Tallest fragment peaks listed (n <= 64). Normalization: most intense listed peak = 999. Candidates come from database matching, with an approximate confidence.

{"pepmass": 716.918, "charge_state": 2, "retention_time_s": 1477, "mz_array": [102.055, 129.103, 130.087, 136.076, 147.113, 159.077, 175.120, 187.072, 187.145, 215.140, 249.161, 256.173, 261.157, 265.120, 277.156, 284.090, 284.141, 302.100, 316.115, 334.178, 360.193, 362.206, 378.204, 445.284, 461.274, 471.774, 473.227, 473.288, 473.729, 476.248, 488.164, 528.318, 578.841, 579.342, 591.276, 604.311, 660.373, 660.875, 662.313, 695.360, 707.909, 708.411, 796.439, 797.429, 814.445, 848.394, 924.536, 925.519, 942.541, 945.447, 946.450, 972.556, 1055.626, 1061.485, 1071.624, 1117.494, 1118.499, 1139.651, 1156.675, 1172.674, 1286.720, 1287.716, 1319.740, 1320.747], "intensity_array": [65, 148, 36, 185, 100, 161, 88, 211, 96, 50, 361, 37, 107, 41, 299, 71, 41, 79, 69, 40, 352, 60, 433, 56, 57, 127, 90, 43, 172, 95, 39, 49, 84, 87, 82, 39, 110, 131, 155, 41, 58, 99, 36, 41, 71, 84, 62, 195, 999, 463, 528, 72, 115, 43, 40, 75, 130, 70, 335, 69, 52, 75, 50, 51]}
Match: IYTIPLRDVTNK
How sure: 0.99
Lower-ranked matches: none in contention
PTMs: none; Chemical formula: C65H109N17O19; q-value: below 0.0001; From protein: Large ribosomal subunit protein eL31 (rpl31e, Q6M155); Residues the ladder does not order: P5-D8
Fragment assignments:
129.103	y1-H2O+
130.087	y1-NH3+
136.076	imm(Y)
147.113	y1+
187.145	internal TI-CO
215.140	internal TI
249.161	a2+
261.157	y2+
265.120	internal YT
277.156	b2+
360.193	b3-H2O+
362.206	y3+
378.204	b3+
461.274	y4+
471.774	y8++
528.318	y9++
578.841	y10++
579.342	y10++ isotope
660.373	y11++
660.875	y11++ isotope
707.909	parent-H2O++
708.411	parent-H2O++ isotope
924.536	y8-H2O+
925.519	y8-NH3+
942.541	y8+
972.556	b8+
1055.626	y9+
1071.624	b9+
1139.651	y10-NH3+
1156.675	y10+
1172.674	b10+
1286.720	b11+
1287.716	b11+ isotope
1319.740	y11+
1320.747	y11+ isotope
Looks chimeric with: DAEGDPWADATER [z=2] - y1+ 175.120, b2+ 187.072, b3+ 316.115, y4+ 476.248, b5+ 488.164, y5+ 591.276, y6+ 662.313, y7+ 848.394, y8+ 945.447, y10+ 1117.494

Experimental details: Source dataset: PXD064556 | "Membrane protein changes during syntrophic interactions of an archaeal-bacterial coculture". Species in the dataset: Nitratidesulfovibrio vulgaris str. Hildenborough and Methanococcus maripaludis S2. Experimental condition: material: whole cells; medium: CCMA medium, anaerobic, 37 °C; time: stationary phase. Protease used: trypsin. For these measurements the instrument was Orbitrap Exploris 480 and fragmentation was done by HCD.